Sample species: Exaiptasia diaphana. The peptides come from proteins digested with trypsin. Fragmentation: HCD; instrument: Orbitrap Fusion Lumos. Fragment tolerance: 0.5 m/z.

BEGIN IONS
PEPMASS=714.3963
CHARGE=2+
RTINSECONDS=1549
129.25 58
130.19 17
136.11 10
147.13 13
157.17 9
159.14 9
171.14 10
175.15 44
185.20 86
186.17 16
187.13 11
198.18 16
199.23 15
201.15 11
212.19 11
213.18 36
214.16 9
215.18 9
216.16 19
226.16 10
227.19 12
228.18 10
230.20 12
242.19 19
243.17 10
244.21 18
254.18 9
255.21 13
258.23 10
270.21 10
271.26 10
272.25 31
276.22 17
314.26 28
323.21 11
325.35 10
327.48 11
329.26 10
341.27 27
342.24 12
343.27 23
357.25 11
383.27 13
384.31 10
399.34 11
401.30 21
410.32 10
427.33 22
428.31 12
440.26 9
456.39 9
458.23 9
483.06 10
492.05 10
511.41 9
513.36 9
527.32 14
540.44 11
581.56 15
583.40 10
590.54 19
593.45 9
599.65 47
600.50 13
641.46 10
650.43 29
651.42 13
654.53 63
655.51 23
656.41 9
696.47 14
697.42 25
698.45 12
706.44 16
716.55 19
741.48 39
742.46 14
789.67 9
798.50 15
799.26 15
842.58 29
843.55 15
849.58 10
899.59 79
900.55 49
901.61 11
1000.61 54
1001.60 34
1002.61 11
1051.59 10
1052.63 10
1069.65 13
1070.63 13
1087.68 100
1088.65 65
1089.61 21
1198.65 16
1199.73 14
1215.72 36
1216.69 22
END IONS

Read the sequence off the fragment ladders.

Charge 2+ and m/z 714.3963 put the neutral mass of the precursor at 1426.778 Da.

y ladder from the C-terminus, baseline water + proton = 19.018:
y1 175.15: +156.13 = R
y2 272.25: +97.10 = P
y3 343.27: +71.02 = A
y4 456.39: +113.12 = L/I
y6 654.53: +198.14 = perhaps P + T, or V + V (order unknown)
y7 741.48: +86.95 = S
y8 842.58: +101.10 = T
y9 899.59: +57.01 = G
y10 1000.61: +101.02 = T
y11 1087.68: +87.07 = S
y12 1215.72: +128.04 = K/Q
Beyond the last y ion, up to the whole peptide (MH+): 212.07 = perhaps D + P, or L/I + V (order unknown)

The b series is read from the N-terminus and starts from a proton (1.007):
b2 213.18: +212.17 = perhaps D + P, or L/I + V (order unknown)
b3 341.27: +128.09 = K/Q
b4 428.31: +87.04 = S

Putting the steps together: [gap 212.17](K/Q)STGTS[gap 198.14]LAPR. This is not a full sequence. I and L are not distinguished.

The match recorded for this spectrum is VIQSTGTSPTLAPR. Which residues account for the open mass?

VI weighs 212.152, for the gap of 212.17.
PT weighs 198.100, for the gap of 198.14.
Calculated mass 1426.778 Da; observed 1426.778 Da.

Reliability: 99%
Peak labels:
1087.68  y11
185.20  a2
899.59  y9
1088.65  y11 isotope
654.53  y6
1000.61  y10
900.55  y9 isotope
175.15  y1
741.48  y7
1215.72  y12
213.18  b2
1001.60  y10 isotope
272.25  y2
842.58  y8
341.27  b3
655.51  y6 isotope
343.27  y3
1216.69  y12 isotope
1198.65  y12-NH3
843.55  y8 isotope
742.46  y7 isotope
1199.73  y12-NH3 isotope
1069.65  y11-H2O
255.21  y2-NH3
428.31  b4
323.21  b3-H2O
410.32  b4-H2O
511.41  b5-H2O
254.18  y2-H2O
456.39  y4
157.17  y1-H2O